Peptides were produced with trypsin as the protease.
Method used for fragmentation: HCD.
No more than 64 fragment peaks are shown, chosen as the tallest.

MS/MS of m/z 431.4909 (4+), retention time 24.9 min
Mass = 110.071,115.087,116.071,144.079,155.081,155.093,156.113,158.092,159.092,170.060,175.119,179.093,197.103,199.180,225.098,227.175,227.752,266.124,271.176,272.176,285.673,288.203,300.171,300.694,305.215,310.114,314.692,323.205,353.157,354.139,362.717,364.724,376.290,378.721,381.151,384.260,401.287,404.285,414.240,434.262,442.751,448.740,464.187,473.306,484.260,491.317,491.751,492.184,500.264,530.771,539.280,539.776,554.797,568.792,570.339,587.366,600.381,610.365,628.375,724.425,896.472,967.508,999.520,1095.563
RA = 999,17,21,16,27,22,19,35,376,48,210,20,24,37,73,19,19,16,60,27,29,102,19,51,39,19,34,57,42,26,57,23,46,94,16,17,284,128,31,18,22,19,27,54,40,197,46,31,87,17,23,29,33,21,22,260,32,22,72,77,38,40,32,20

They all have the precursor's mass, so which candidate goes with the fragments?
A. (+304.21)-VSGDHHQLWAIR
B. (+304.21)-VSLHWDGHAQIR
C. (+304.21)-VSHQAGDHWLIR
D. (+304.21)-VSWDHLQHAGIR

It's C: (+304.21)-VSHQAGDHWLIR. In terms of matched b and y ions, the counts are 4 for A, 5 for B, 21 for C and 4 for D.

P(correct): 0.99
Peak annotations: 110.07 = imm(H) | 159.09 = imm(W) | 401.29 = y3+ | 587.37 = y4+ | 175.12 = y1+ | 491.32 = b2+ | 404.29 = b1+ | 288.20 = y2+ | 378.72 = b4++ | 500.26 = b7++ | 724.43 = y5+ | 225.10 = int(SH) | 628.38 = b3+ | 271.18 = y2-NH3+ | 362.72 = y5++ | 473.31 = b2-H2O+ | 376.29 = a1+ | 491.75 = b7-NH3++ | 353.16 = int(SHQ) | 484.26 = y8++ | 967.51 = y8+ | 305.22 = tag ion | 896.47 = y7+ | 199.18 = int(LI-CO) | 158.09 = y1-NH3+ | 314.69 = b3++ | 999.52 = b7+ | 600.38 = a3+ | 414.24 = b5++ | 539.78 = y9-NH3++ | 285.67 = y4-NH3++ | 272.18 = int(WL-CO) | 197.10 = int(SH-CO) | 539.28 = y9-H2O++ | 610.37 = b3-H2O+ | 570.34 = y4-NH3+ | 442.75 = b6++ | 568.79 = b8++ | 1095.56 = y9+ | 300.17 = int(WL) | 310.11 = int(GDH) | 448.74 = y7++ | 227.18 = int(LI) | 384.26 = y3-NH3+ | 381.15 = int(AGDH) | 266.12 = int(HQ)